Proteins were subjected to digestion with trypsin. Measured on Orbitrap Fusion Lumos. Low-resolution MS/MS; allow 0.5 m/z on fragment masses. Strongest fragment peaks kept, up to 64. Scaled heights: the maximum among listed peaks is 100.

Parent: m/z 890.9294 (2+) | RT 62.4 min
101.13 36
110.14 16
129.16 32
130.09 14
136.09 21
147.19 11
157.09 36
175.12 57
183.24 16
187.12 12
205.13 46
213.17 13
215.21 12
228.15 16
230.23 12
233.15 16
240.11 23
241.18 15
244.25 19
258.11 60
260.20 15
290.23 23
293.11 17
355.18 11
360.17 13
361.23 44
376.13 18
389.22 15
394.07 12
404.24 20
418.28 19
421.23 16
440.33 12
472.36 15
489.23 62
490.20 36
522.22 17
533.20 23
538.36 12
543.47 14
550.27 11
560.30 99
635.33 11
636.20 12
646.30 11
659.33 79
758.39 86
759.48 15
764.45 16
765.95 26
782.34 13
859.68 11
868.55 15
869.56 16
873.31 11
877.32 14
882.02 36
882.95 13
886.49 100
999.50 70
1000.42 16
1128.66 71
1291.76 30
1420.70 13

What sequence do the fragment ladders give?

The precursor sits at m/z 890.9294 with charge 2+, so the neutral mass is 1779.844 Da.

y ladder (C-terminus first), start = water + proton (19.018):
y1 175.12: +156.10 = R
y2 290.23: +115.11 = D
y3 418.28: +128.05 = K/Q
y4 489.23: +70.95 = A
y5 560.30: +71.07 = A
y6 659.33: +99.03 = V
y7 758.39: +99.06 = V
y8 886.49: +128.10 = K/Q
y9 999.50: +113.01 = L/I
y10 1128.66: +129.16 = E
y11 1291.76: +163.10 = Y
y12 1420.70: +128.94 = E
From the final y ion to the whole peptide (MH+): 360.15 = a gap, not read here

In the b series, reading runs from the N-terminus and begins at a proton (1.007):
b2 233.15: +232.14 = maybe M + T; order not shown
b3 361.23: +128.08 = K/Q
b ion 782.34: +421.11 = a gap, not read here

The steps fix (232.14 Da)(K/Q)EYEL(K/Q)VVAA(K/Q)DR, where a mass stands for residues that they leave open. I and L are not distinguished.

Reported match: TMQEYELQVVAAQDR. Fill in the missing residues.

232.14: TM, 232.088 by calculation
Total: 1779.846 Da calculated, 1779.844 Da from the precursor.

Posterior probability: 0.99
Matched peaks: {"y(1)": 175.12, "y(2)": 290.23, "y(3)": 418.28, "y(4)": 489.23, "y(5)": 560.30, "y(6)": 659.33, "y(7)": 758.39, "y(8)": 886.49, "y(9)": 999.50, "y(10)": 1128.66, "y(11)": 1291.76, "y(11)^2": 646.30, "y(12)": 1420.70, "b(2)": 233.15, "b(3)": 361.23, "b(6)": 782.34, "y(1)-H2O": 157.09, "b(2)-H2O": 215.21, "b(5)-H2O": 635.33, "b(5)-NH3": 636.20, "b(7)-H2O": 877.32, "a(2)": 205.13, "precursor-H2O^2": 882.02, "immonium Y": 136.09, "y(7) M+1": 759.48, "y(9) M+1": 1000.42}